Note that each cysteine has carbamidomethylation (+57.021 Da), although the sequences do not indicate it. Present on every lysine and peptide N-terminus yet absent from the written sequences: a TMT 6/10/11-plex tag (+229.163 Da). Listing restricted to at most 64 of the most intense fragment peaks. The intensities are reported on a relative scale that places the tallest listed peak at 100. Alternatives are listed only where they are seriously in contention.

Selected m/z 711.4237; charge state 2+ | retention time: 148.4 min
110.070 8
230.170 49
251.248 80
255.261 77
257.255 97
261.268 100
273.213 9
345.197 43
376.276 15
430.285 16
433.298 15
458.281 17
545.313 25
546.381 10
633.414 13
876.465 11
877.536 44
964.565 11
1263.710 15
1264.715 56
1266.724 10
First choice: DLSPFSLGK, almost certain
Molecular formula: C60[13C]8H110N12[15N]2O18; Bonds covered: 7 of 8; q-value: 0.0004; From protein: Glutathione S-transferase omega (MGAL_10B026657, A0A8B6HRA1); Observed mass: 1420.833 Da; Stretches of unproven order: P4-F5
Assignments:
tag ion	230.170
y6	877.536
b1	345.197
b3	545.313
b2	458.281
a2	430.285
y1	376.276
y2	433.298
y4	633.414
b6	876.465
y7	964.565
y3	546.381

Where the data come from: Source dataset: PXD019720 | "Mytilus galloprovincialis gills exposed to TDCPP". Source species: Mytilus galloprovincialis. The sample: run type: fraction series; material: gills; mixed conditions: control, solvent control (acetone) and TDCPP 10 µg/L at 7 and 28 days; extract: high pH reversed-phase peptide fraction; fraction: fraction 7. Digestion: trypsin. The data come from LTQ Orbitrap Elite.